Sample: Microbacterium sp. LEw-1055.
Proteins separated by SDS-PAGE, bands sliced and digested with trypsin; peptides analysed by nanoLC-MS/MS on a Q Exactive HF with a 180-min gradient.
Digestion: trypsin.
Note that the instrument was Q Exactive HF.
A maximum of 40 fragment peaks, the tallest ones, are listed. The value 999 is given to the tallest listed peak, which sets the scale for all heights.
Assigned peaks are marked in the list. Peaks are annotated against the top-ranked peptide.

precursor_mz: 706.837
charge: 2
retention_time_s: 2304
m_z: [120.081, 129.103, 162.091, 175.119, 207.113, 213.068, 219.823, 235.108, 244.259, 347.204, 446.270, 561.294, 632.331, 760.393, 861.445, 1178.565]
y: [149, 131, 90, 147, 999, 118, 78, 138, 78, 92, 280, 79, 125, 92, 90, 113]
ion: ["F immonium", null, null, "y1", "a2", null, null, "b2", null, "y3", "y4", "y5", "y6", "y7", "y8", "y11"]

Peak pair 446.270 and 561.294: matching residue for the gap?
A gap of 115.024 fits aspartate (D), residue mass 115.027.

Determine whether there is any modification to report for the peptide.
No modifications to list.

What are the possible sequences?
#1 SFTDTTQADVATR (confidence 99%)

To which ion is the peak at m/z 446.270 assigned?
That peak, m/z 446.270, is y4: the last 4 residues (VATR), charge 1+.